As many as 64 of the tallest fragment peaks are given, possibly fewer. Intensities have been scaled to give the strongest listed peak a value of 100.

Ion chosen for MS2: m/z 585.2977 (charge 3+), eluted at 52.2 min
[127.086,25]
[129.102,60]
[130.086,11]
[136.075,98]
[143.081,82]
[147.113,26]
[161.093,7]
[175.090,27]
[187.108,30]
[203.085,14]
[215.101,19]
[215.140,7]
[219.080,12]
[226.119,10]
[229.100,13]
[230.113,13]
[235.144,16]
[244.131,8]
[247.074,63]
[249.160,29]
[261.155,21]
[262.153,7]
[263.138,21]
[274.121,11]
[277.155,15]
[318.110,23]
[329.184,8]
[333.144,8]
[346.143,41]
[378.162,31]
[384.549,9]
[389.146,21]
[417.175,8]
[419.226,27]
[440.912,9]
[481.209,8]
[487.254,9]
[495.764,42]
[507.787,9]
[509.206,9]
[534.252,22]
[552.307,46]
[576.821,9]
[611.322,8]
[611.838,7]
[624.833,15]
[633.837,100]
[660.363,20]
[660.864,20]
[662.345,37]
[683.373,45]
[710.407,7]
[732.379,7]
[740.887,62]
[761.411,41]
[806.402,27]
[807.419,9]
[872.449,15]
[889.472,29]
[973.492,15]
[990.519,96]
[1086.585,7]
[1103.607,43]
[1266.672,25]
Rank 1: AAMDVYLTQVKDSANK
Match confidence: 0.99
Calculated monoisotopic mass: 1752.8716 Da; Bond coverage: 13 of 15; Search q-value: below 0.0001; Measured neutral mass: 1752.871 Da; Order not shown by the fragments: S13-A14
Peak labels: 147.113: y(1), 261.155: y(2), 419.226: y(4), 534.252: y(5), 662.345: y(6), 761.411: y(7), 889.472: y(8), 990.519: y(9), 495.764: y(9)²⁺, 1103.607: y(10), 552.307: y(10)²⁺, 1266.672: y(11), 633.837: y(11)²⁺, 683.373: y(12)²⁺, 740.887: y(13)²⁺, 806.402: y(14)²⁺, 143.081: b(2), 274.121: b(3), 389.146: b(4), 129.102: y(1)-H2O, 130.086: y(1)-NH3, 244.131: y(2)-NH3, 872.449: y(8)-NH3, 973.492: y(9)-NH3, 487.254: y(9)-NH3²⁺, 1086.585: y(10)-NH3, 624.833: y(11)-H2O²⁺, 732.379: y(13)-NH3²⁺, 175.090: AM-CO internal, 187.108: DV-CO internal, 203.085: AM internal, 215.101: DV internal, 215.140: LT internal, 219.080: MD-CO internal, 230.113: TQ internal, 235.144: VY-CO internal, 247.074: MD internal, 249.160: YL-CO internal, 263.138: VY internal, 277.155: YL internal, 318.110: AMD internal, 329.184: TQV internal, 346.143: MDV internal, 509.206: MDVY internal, 136.075: imm Y

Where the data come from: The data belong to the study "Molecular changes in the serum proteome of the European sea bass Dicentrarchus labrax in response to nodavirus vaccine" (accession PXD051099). The sample comes from Dicentrarchus labrax. Sample conditions: material: blood serum. For digestion, trypsin was used. Analysis was carried out on Orbitrap Exploris 480.